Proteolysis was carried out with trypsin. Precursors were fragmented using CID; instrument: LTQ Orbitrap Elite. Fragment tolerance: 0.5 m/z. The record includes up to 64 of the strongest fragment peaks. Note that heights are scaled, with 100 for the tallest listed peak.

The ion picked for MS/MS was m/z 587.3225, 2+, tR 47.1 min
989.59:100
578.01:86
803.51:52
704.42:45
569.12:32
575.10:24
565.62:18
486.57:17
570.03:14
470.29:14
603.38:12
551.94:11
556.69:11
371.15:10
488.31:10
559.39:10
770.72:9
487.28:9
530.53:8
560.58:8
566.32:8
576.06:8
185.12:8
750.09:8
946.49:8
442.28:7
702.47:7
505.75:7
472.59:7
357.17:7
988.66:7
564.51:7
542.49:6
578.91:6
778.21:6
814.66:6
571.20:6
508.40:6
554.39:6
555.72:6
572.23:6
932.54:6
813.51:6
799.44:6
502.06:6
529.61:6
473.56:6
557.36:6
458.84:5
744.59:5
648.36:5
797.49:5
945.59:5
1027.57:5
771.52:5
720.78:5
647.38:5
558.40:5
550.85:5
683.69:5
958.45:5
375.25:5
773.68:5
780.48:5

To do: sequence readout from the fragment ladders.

For the precursor at m/z 587.3225 in charge state 2+, the neutral mass is 1172.630 Da.

In the y series, reading runs from the C-terminus and begins at water plus a proton (19.018):
y? 375.25: +356.23 = residues not identified by this step
y? 488.31: +113.06 = L/I
y? 603.38: +115.07 = D
y? 704.42: +101.04 = T
y? 803.51: +99.09 = V
y? 932.54: +129.03 = E
y? 989.59: +57.05 = G
Interval from the last y ion to the full peptide (MH+): 184.05 = a gap, perhaps A + L/I, or P + S

Reading the b ions from the N-terminus, with a proton (1.007) as the start:
b2 185.12: +184.11 = a gap, perhaps A + L/I, or P + S
b? 371.15: +186.03 = a gap, perhaps W, or A + D, or E + G, or S + V
b? 470.29: +99.14 = V
b? 799.44: +329.15 = residues not identified by this step
b? 1027.57: +228.13 = a gap, perhaps D + L/I, or E + V, or M + P, or N + N
Interval from the last b ion to the full peptide (MH+ less H2O): 128.06 = K/Q

Partial sequence: <184.11>GEVTDL<228.13>(K/Q). Read L as L or I.

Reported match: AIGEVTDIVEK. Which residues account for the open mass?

184.11 Da is AI, whose residues add up to 184.121.
228.13 Da is VE, whose residues add up to 228.111.
Peptide mass: 1172.629 Da (calculated).

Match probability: 99%
Peak labels: 989.59 (y_9); 578.01 (prec-H2O 2+); 803.51 (y_7); 704.42 (y_6); 470.29 (b_5); 603.38 (y_5); 551.94 (y_10 2+); 371.15 (b_4); 488.31 (y_4); 185.12 (b_2); 442.28 (a_5); 357.17 (y_3-H2O); 932.54 (y_8); 799.44 (b_8); 1027.57 (b_10); 375.25 (y_3)